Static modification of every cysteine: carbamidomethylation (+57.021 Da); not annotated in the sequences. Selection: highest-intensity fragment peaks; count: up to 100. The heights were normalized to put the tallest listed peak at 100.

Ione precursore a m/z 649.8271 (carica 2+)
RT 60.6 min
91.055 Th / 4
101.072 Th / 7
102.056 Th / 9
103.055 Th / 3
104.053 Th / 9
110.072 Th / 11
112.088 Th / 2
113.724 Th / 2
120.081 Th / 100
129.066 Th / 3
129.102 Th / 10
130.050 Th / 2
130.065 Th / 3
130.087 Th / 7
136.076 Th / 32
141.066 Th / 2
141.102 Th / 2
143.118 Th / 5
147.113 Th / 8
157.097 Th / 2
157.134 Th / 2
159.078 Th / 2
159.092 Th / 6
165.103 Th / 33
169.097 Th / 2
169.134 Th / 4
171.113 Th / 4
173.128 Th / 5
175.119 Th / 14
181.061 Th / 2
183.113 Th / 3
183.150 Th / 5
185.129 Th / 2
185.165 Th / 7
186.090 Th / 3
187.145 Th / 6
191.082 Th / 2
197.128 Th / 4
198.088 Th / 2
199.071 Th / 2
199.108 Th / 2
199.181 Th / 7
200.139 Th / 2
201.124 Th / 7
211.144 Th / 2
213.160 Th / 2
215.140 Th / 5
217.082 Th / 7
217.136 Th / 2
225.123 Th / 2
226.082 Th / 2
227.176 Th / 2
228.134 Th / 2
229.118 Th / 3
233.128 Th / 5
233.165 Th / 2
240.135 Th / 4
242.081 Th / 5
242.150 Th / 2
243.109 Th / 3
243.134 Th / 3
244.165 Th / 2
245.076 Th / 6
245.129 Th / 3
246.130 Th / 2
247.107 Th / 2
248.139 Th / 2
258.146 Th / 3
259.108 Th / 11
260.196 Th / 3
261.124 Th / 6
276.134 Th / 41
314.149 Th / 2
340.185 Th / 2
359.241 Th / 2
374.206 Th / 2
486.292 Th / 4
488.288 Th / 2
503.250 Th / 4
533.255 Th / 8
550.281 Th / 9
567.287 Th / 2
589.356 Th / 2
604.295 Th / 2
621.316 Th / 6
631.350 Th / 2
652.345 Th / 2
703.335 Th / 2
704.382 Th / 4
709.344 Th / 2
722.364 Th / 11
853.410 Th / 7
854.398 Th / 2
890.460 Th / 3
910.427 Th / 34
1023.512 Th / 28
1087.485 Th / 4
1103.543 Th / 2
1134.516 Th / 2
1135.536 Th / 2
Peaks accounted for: y1 at 175.12 | y4 at 550.28 | y5 at 621.32 | y6 at 722.36 | y7 at 853.41 | y8 at 910.43 | y9 at 1023.51 | b2 at 276.13 | y4-NH3 at 533.26 | y5-NH3 at 604.30 | y9-H2O^2 at 503.25 | y10-H2O^2 at 567.29 | b2-NH3 at 259.11 | a2 at 248.14 | internal AP-CO at 141.10 | internal IG-CO at 143.12 | internal AP at 169.10 | internal IG at 171.11 | internal PF-CO at 217.14 | internal QI at 242.15 | internal PF at 245.13 | imm Q at 101.07 | imm M at 104.05 | imm R-NH3 at 112.09 | imm F at 120.08
Suggested sequence: FQIGMTAPFMR - 0.99
Formula: C59H91N15O14S2
Precursor mass error: +6.5 ppm
Bonds covered: 7 of 10
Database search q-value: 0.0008
Observed mass: 1297.640 Da

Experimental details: Proteins were digested with trypsin. Fragmentation | HCD.